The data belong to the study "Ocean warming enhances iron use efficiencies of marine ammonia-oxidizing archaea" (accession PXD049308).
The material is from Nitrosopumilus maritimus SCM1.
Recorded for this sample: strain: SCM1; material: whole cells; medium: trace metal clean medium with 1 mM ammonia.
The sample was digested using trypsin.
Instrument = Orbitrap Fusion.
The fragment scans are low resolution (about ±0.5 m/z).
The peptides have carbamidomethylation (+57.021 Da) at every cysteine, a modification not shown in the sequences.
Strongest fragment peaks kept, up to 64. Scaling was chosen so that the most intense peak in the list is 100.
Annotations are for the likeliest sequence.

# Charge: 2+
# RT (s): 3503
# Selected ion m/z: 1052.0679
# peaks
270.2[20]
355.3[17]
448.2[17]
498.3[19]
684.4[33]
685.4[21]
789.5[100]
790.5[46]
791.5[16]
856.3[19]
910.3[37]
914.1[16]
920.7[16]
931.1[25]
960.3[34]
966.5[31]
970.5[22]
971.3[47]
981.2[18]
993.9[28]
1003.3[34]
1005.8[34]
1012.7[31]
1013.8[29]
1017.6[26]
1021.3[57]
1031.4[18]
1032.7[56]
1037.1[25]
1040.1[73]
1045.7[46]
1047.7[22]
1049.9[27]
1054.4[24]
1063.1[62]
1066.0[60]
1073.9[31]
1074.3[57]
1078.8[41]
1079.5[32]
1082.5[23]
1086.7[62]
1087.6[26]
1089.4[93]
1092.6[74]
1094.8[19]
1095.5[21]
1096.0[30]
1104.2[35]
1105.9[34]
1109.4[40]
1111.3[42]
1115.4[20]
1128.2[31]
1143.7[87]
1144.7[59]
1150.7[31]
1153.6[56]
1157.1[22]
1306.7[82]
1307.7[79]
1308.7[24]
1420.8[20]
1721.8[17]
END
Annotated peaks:
- 448.2: y4
- 789.5: y7 +PLM
- 1086.7: y10 +PSI
- 1143.7: y11 +G
- 1306.7: y12 +Y
- 270.2: b3 +VGL
- 498.3: b5 +LD
- 684.4: b7 +AD
- 960.3: b9 +IY
- 1017.6: b10 +G
- 355.3: a4
- 790.5: y7 M+1
- 1087.6: y10 M+1
- 1144.7: y11 M+1
- 1307.7: y12 M+1
Top hit: VGLLDADIYGPSIPLMLGMK (prob. 0.90)
Chemical formula: C96H159N21O27S2 | Mass error: +2.7 ppm | Intensity explained: 30% | Protein's organism: Nitrosopumilus maritimus | Neutral mass: 2102.121 Da | Stretches of unproven order: V1-L3, L4-D5, A6-D7, P11-I13, P14-M16, L17-K20